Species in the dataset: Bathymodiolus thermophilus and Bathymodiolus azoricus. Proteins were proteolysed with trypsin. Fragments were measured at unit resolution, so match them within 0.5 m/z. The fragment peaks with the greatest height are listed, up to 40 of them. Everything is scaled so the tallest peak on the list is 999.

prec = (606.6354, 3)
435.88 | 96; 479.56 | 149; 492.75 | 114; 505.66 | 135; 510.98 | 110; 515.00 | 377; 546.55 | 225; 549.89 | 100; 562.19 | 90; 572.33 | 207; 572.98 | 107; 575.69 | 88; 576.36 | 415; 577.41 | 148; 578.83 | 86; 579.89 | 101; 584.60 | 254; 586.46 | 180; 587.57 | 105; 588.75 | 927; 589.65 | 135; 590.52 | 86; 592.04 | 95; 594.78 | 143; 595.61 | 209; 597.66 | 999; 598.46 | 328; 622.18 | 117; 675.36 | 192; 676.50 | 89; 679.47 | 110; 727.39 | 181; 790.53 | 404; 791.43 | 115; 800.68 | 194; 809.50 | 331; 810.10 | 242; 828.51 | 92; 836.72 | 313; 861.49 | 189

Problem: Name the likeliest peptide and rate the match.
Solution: AEADKVITEADVDNAEK (high, 90%)

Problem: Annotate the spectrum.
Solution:
mz,ion
479.56,b9²⁺
515.00,b10²⁺
546.55,y10²⁺
572.33,b11²⁺
576.36,y5
577.41,y5+i
622.18,b12²⁺
675.36,y6
676.50,y6+i
679.47,b13²⁺
727.39,b7
790.53,y7
791.43,y7+i
809.50,y15²⁺
828.51,b8
836.72,b16²⁺
861.49,y8

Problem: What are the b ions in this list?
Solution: b7, b8, b9, b10, b11, b12, b13 and b16.

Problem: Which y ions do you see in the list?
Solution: y5, y6, y7, y8, y10 and y15.

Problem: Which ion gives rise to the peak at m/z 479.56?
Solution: m/z: 479.56 | Ion: b9²⁺ | Description: the first 9 residues (AEADKVITE), charge 2+